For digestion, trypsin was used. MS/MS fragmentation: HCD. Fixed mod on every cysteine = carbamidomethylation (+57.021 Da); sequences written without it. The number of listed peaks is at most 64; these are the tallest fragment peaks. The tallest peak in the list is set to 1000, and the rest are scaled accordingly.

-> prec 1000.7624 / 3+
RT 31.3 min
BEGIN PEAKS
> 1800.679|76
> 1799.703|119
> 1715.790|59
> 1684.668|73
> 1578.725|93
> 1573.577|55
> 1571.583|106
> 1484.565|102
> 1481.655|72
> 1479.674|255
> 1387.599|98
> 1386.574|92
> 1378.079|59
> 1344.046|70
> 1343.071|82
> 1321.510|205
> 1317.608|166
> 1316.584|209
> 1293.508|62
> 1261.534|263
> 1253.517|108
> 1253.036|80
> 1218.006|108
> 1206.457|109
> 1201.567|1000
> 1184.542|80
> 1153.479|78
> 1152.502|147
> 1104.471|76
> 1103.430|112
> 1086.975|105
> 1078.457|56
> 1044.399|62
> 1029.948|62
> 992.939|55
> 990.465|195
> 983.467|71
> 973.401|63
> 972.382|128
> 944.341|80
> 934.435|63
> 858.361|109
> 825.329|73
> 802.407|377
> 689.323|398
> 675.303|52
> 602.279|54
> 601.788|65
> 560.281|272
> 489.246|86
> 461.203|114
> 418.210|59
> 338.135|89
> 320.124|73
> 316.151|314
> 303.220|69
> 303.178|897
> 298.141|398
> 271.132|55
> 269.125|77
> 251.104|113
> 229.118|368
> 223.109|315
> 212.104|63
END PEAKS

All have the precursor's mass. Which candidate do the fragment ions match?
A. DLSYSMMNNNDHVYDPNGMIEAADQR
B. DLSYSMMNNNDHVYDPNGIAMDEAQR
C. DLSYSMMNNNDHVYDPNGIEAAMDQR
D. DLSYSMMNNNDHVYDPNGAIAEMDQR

Result: A, DLSYSMMNNNDHVYDPNGMIEAADQR. The b and y ion matches total 23 for A, 18 for B, 19 for C and 19 for D.

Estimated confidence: 99%
Peak labels:
  212.104 internal-PN
  223.109 internal-SY-CO
  229.118 b2
  251.104 internal-SY
  269.125 internal-PNG
  298.141 b3-H2O
  303.178 y2
  316.151 b3
  320.124 internal-SYS-H2O
  338.135 internal-SYS
  418.210 y3
  461.203 b4-H2O
  489.246 y4
  560.281 y5
  689.323 y6
  802.407 y7
  990.465 y9
  1029.948 y18++
  1078.457 y19-NH3++
  1086.975 y19++
  1152.502 y20++
  1184.542 y11-NH3
  1201.567 y11
  1218.006 y21++
  1253.036 y22-NH3++
  1261.534 y22++
  1316.584 y12
  1343.071 y23++
  1378.079 y24-NH3++
  1386.574 y24++
  1479.674 y13
  1578.725 y14
  1684.668 b14
  1715.790 y15
  1799.703 b15